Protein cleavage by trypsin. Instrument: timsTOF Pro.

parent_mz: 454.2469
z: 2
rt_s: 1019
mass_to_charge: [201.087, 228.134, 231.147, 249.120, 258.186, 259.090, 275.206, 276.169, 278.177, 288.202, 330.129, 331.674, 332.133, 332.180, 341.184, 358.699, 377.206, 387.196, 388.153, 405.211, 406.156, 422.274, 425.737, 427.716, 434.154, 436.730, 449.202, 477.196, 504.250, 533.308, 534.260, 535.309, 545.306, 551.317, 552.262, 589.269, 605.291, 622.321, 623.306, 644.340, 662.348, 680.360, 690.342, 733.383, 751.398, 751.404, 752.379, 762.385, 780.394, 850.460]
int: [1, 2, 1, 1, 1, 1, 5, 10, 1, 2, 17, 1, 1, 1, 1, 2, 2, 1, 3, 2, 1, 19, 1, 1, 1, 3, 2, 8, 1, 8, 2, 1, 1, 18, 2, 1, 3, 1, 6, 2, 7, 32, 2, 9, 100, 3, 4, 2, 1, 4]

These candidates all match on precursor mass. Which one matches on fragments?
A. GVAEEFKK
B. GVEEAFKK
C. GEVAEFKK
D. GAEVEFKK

Which one? A, GVAEEFKK. Matched b and y ion counts: 8 for A, 5 for B, 5 for C and 5 for D.

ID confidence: 99%
Peak identities: 275.21 -> y2+, 422.27 -> y3+, 551.32 -> y4+, 680.36 -> y5+, 751.40 -> y6+, 850.46 -> y7+, 425.74 -> y7++, 228.13 -> b3+, 533.31 -> y4-H2O+, 662.35 -> y5-H2O+, 331.67 -> y5-H2O++, 733.38 -> y6-H2O+, 201.09 -> internal AE, 259.09 -> internal EE, 276.17 -> internal FK, 330.13 -> internal AEE, 405.21 -> internal EFK, 477.20 -> internal AEEF